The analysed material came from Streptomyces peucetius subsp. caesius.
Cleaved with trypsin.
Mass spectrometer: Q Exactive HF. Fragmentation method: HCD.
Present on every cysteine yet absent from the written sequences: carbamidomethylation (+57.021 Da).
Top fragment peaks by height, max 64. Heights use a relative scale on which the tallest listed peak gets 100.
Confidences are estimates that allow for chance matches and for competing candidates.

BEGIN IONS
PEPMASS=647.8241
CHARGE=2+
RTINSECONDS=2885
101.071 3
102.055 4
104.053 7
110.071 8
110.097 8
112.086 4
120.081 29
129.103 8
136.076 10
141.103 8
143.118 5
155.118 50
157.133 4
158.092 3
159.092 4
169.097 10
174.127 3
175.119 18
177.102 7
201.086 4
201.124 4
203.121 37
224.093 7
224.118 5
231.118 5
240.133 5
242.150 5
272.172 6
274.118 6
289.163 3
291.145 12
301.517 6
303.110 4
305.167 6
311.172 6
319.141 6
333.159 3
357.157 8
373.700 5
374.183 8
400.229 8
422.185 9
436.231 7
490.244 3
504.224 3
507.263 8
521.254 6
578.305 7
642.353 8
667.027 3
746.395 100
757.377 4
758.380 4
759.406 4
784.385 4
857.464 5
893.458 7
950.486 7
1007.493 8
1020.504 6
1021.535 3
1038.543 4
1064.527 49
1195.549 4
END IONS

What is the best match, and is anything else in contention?
#1 VMGGGFPAAAFGGR (99%)

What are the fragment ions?
175.12: y1; 289.16: y3; 436.23: y4; 507.26: y5; 578.31: y6; 746.40: y8; 373.70: y8²⁺; 893.46: y9; 950.49: y10; 1007.49: y11; 1064.53: y12; 231.12: b2; 158.09: y1-NH3; 490.24: y5-NH3; 203.12: a2; 141.10: internal-PA-CO; 169.10: internal-PA; 240.13: internal-PAA; 303.11: internal-MGGG; 311.17: internal-PAAA; 319.14: internal-GGGF; 104.05: immonium M; 112.09: immonium R-NH3; 120.08: immonium F